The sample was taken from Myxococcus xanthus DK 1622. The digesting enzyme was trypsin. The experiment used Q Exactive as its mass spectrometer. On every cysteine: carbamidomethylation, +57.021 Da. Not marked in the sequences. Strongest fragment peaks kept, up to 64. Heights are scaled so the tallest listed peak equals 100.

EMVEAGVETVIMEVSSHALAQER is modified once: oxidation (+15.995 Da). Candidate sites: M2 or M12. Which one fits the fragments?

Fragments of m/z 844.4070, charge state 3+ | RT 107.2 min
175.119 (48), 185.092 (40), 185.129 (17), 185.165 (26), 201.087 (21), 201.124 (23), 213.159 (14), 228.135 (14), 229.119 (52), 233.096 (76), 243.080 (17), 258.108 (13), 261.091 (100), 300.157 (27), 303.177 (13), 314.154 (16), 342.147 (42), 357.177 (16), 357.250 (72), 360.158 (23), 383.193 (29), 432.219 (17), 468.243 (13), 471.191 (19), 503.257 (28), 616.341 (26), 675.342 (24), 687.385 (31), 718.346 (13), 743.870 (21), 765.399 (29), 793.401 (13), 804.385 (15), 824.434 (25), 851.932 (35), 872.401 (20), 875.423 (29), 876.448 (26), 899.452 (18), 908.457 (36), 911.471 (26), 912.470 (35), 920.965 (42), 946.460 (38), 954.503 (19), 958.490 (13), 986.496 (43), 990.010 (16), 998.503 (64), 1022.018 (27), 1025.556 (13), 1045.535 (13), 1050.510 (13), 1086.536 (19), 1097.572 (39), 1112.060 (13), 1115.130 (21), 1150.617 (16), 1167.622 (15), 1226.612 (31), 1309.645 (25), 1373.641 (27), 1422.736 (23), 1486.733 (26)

Ion evidence (b2 at 261.091, y16(2+) at 908.457 and y18(2+) at 986.496) fits M12, not M2. The site is M12, that is, EMVEAGVETVIM(ox)EVSSHALAQER.

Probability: 99%
Fragment annotation:
- y1 +R, 175.119
- y3 +QE, 432.219
- y4 +A, 503.257
- y5 +L, 616.341
- y6 +A, 687.385
- y7 +H, 824.434
- y8 +S, 911.471
- y9 +S, 998.503
- y10 +V, 1097.572
- y11 +E, 1226.612
- y12 +M(ox), 1373.641
- y13 +I, 1486.733
- y13(2+), 743.870
- y14(2+) +V, 793.401
- y16(2+) +ET, 908.457
- y18(2+) +GV, 986.496
- y19(2+) +A, 1022.018
- y20(2+) +E, 1086.536
- b2 +EM, 261.091
- b3 +V, 360.158
- b20(2+), 1050.510
- y12-CH4SO, 1309.645
- y13-CH4SO, 1422.736
- y16-CH4SO(2+), 876.448
- y16-H2O(2+), 899.452
- y19-CH4SO(2+), 990.010
- b2-H2O, 243.080
- b3-H2O, 342.147
- b4-H2O, 471.191
- a2, 233.096
- internal AL, 185.129
- internal VI-CO, 185.165
- internal EA, 201.087
- internal TV, 201.124
- internal VI, 213.159
- internal AGV, 228.135
- internal VE, 229.119
- internal QE, 258.108
- internal VEA, 300.157
- internal VEAG, 357.177